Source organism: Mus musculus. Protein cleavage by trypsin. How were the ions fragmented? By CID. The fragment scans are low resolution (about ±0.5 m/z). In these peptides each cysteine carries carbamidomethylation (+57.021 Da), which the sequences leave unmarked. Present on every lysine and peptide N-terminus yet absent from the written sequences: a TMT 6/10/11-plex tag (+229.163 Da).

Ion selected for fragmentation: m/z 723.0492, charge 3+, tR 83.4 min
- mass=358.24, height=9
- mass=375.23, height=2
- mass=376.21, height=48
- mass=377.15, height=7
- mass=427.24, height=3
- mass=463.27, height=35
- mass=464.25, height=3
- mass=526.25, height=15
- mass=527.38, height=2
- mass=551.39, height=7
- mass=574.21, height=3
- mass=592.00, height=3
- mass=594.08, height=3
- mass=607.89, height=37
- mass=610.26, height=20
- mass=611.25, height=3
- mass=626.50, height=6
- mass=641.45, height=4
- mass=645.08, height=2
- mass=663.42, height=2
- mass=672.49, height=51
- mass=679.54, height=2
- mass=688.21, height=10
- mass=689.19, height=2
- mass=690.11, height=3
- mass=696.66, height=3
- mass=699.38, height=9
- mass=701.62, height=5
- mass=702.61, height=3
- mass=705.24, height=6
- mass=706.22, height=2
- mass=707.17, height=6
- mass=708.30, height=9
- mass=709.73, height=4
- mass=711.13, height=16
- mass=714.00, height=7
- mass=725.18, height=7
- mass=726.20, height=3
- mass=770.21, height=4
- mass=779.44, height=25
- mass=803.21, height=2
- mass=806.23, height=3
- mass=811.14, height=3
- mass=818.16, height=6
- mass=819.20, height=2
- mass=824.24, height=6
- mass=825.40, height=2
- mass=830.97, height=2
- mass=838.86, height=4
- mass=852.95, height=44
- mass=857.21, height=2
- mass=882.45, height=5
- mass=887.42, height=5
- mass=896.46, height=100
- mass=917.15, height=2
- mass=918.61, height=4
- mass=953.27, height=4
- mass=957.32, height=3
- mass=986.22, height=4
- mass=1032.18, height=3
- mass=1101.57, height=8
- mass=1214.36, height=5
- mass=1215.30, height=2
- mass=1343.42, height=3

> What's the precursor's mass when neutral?
It is 2166.126 Da, since (m/z − 1.00728) × 3 gives that value.

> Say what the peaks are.
376.21 [y1+] | 463.27 [y2+] | 610.26 [y3+] | 699.38 [y10++] | 526.25 [b3+] | 1101.57 [b8+] | 551.39 [b8++] | 607.89 [b9++] | 672.49 [b10++] | 779.44 [b12++] | 852.95 [b13++] | 896.46 [b14++] | 708.30 [y4-NH3+] | 427.24 [a2+] | 358.24 [b1+ or y1-H2O+] | 377.15 [y1+ M+1] | 464.25 [y2+ M+1] | 527.38 [b3+ M+1] | 611.25 [y3+ M+1]

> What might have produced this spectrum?
QPAPFSDEIEVDFSK (confidence 0.99)

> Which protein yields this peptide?
Choline-phosphate cytidylyltransferase A (Pcyt1a, P49586), residues 43 to 57.

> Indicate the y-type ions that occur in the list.
y1, y2, y3 and y10.

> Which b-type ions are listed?
b3, b8, b9, b10, b12, b13 and b14.

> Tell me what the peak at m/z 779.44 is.
You are looking at b12++ at m/z 779.44, which corresponds to the first 12 residues (QPAPFSDEIEVD), charge 2+.